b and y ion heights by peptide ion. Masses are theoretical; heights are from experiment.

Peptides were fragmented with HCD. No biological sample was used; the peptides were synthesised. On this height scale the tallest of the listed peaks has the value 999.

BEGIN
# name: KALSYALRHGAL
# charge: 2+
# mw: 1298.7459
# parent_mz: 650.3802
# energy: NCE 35
    m/z (Th)    abundance          ion
     132.102           83           y1
     200.139          153           b2
     313.223          199           b3
     397.219          184           y4
     400.255           77           b4
     450.756           40         y8^2
     494.272          104         y9^2
     549.314           69        b10^2
     550.814          133        y10^2
     553.320          179           y5
     563.319           47           b5
     584.833          181        b11^2
     586.333           82        y11^2
     666.405          220           y6
     737.442          479           y7
     900.505          495           y8
     903.541           82           b8
     987.537          999           y9
    1100.621          591          y10
    1171.658          536          y11
END

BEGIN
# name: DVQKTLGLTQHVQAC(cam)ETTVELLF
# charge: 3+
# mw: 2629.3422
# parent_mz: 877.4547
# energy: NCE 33
    m/z (Th)    abundance          ion
     166.086          999           y1
     215.103          362           b2
     279.170          714           y2
     343.161          305           b3
     572.304          146           b5
     611.333          126        b11^2
     685.388          158           b6
     724.896          293        b13^2
     742.409          173           b7
     760.415          654        b14^2
     840.430          434        b15^2
     855.493          172           b8
     888.435          149        y15^2
     904.952          578        b16^2
     955.475          312        b17^2
    1005.999          380        b18^2
    1055.533          256        b19^2
    1111.534          181           y9
    1120.055          532        b20^2
END

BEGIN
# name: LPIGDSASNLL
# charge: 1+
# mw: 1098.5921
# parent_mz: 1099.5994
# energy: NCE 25
    m/z (Th)    abundance          ion
     211.144           40           b2
     324.228           18           b3
     359.229           17           y3
     381.250           22           b4
     446.261           16           y4
     496.277          157           b5
     583.309          109           b6
     604.330           25           y6
     654.346          261           b7
     719.357           15           y7
     741.378          224           b8
     776.378          168           y8
     855.421          481           b9
     889.463           77           y9
     968.505          999          b10
     986.515          285          y10
END